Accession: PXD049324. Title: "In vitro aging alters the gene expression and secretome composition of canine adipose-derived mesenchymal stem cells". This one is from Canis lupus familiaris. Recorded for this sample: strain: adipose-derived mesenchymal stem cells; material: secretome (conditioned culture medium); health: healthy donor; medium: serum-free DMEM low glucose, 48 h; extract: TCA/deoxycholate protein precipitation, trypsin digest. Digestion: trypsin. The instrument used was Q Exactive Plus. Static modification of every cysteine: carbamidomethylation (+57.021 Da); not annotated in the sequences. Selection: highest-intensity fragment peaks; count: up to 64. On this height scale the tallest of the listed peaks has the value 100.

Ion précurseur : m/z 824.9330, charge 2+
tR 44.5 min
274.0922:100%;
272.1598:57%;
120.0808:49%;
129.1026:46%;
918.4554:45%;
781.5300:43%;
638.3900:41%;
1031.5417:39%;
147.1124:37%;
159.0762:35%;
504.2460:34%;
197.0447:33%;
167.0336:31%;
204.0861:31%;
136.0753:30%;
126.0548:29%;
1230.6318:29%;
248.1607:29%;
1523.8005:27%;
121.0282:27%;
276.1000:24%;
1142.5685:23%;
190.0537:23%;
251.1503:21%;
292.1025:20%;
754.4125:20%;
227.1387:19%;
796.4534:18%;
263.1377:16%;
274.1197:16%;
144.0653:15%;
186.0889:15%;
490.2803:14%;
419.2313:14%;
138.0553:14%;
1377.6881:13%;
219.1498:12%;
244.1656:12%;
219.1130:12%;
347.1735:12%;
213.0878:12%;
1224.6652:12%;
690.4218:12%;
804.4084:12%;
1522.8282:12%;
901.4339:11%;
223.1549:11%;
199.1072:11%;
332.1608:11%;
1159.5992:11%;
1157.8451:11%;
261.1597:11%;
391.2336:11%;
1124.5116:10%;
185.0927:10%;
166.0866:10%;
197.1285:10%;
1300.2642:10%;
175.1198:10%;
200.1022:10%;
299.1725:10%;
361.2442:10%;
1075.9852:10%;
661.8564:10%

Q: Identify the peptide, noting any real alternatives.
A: SALFAQLNQGEEITK 99%

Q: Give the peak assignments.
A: immonium F = 120.0808, y_1-H2O = 129.1026, y_1 = 147.1124, b_2 = 159.0762, a_3 = 244.1656, y_2 = 248.1607, b_3 = 272.1598, int. FAQ = 347.1735, y_3 = 361.2442, a_4 = 391.2336, b_4 = 419.2313, y_4 = 490.2803, y_7 = 804.4084, y_8-NH3 = 901.4339, y_8 = 918.4554, y_9 = 1031.5417, y_10 = 1159.5992, y_11 = 1230.6318, y_12 = 1377.6881

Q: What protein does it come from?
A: Cyclase associated actin cytoskeleton regulatory protein 2 (A0A8C0T7E0), residues 301 to 315; number of other genes with the same peptide: 6.